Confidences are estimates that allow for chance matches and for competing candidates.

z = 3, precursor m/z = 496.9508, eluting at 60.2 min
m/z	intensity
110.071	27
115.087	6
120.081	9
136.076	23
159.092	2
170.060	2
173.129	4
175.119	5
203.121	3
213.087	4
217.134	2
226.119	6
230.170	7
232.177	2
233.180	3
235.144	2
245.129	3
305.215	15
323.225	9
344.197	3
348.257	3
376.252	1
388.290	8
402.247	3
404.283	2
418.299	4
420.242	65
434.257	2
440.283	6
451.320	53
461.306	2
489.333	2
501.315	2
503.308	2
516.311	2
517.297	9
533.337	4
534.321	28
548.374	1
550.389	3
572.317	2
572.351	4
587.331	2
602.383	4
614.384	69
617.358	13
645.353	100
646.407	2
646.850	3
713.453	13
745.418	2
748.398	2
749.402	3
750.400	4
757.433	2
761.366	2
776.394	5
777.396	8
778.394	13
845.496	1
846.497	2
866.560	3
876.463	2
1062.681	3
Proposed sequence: (+304.21)-DPQMVYK(+304.21)
P(correct): 99%
Modified residues: a TMTpro tag on the N-terminus and a TMTpro tag on K7; Cleavages seen: 6 of 6; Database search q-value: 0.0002; Source protein: Phosphatidate cytidylyltransferase, mitochondrial (Tamm41, D3ZKT0); Residues: 223-229; Taxon: Rattus norvegicus; Precursor neutral mass: 1487.831 Da; Order not shown by the fragments: none
Annotated peaks: {"y1": 451.320, "y2": 614.384, "y3": 713.453, "b1": 420.242, "b2": 517.297, "b3": 645.353, "b4": 776.394, "a3": 617.358, "a4": 748.398, "int PQ": 226.119, "immonium Y": 136.076, "tag ion": 305.215}

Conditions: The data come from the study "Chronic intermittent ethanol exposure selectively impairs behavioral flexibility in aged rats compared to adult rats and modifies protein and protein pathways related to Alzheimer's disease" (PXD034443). The sample originates from Rattus norvegicus. Sample conditions: material: hippocampus; time: young adult (8 weeks old at start); tmt mix: ethanol gavage and water gavage rats; fraction: 3. Proteolytic enzyme: trypsin. Tandem mass spectra were obtained on Q Exactive HF.